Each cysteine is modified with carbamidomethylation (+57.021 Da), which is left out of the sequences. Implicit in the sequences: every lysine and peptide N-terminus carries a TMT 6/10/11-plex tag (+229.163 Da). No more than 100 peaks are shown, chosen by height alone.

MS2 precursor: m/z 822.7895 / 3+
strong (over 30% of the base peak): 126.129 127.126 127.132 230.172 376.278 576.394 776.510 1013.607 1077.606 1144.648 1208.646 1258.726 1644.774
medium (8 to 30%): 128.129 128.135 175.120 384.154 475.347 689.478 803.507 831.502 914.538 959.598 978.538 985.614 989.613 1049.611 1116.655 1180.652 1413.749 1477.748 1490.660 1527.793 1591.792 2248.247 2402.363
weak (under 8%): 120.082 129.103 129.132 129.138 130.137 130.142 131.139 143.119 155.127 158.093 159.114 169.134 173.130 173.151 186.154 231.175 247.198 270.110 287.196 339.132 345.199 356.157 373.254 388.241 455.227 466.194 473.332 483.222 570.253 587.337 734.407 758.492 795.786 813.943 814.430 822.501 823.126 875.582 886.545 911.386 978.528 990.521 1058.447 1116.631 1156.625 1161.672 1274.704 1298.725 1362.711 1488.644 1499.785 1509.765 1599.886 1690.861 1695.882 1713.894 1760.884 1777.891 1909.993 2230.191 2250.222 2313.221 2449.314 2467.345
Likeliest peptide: DKEM[+15.9949]VMPGDNVSITVK, 99%
Calculated mass: 2465.3478 Da | Precursor error: -0.5 ppm | Matched intensity: 75% | Cleavages seen: 14 of 15 | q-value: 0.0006 | Protein match: Elongation factor Tu (tuf1, Q0K5Z9) | Protein positions: 349-364 | Neutral mass: 2465.347 Da | Order not shown by the fragments: K2-E3
Peak assignments:
126.129 → reporter ion
127.126 → reporter ion
127.132 → reporter ion
1144.648 → y9-NH3
776.510 → y5
1208.646 → b6
576.394 → y3
1013.607 → b5-CH4SO
376.278 → y1
1077.606 → b5
230.172 → cleaved tag
1258.726 → y10
914.538 → b4-CH4SO
128.129 → reporter ion
1413.749 → b9-CH4SO
1049.611 → a5
475.347 → y2
978.538 → b4
1527.793 → b10-CH4SO
831.502 → b3
689.478 → y4
1591.792 → b10
1180.652 → a6
384.154 → internal PGDN
1477.748 → b9
128.135 → reporter ion
803.507 → a3
875.582 → y6
1777.891 → b12
129.132 → reporter ion
1690.861 → b11
345.199 → b1
270.110 → internal PGD
483.222 → internal PGDNV
130.142 → reporter ion
1713.894 → b12-CH4SO
1161.672 → y9
1298.725 → b8-CH4SO
1362.711 → b8
570.253 → internal PGDNVS
131.139 → reporter ion
129.138 → reporter ion
231.175 → cleaved tag isotope
130.137 → reporter ion

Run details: The origin of the sample is Cupriavidus necator H16. Sample details: strain: H16; material: cells. Protein cleavage by trypsin. The peptides were measured on Q Exactive. Fragment m/z values are singly charged equivalents where a charge could be assigned, and as recorded otherwise.